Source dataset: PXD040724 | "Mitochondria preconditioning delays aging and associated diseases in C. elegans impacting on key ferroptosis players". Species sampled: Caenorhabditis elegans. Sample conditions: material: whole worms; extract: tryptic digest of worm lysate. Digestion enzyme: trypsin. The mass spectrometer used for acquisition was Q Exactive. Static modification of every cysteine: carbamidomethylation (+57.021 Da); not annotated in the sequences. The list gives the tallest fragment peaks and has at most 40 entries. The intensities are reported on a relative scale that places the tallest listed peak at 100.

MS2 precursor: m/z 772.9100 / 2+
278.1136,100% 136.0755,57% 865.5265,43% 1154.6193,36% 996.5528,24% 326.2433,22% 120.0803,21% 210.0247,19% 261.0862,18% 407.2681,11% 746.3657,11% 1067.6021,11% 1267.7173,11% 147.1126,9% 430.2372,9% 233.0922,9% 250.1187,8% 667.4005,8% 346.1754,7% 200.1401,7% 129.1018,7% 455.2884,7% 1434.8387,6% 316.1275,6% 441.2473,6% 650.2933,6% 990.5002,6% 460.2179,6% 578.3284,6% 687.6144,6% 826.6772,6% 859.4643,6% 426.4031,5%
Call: YNISAMPTFIFLK (99%)
Molecular formula: C75H113N15O18S; Monoisotopic mass: 1543.8109 Da; Mass error: -3.5 ppm; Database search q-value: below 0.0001; Source protein: Peptide-N(4)-(N-acetyl-beta-glucosaminyl)asparagine amidase (png-1, Q9TW67); Species: Caenorhabditis elegans; Order taken from the database: Y1-N2, P7-I10, F11-L12
Annotated peaks:
imm(F)	120.0803
y1-H2O	129.1018
imm(Y)	136.0755
y1	147.1126
a2	250.1187
b2-NH3	261.0862
b2	278.1136
internal PTF	346.1754
y3	407.2681
b4-H2O	460.2179
y7	865.5265
y8	996.5528
y9	1067.6021
y10	1154.6193
y11	1267.7173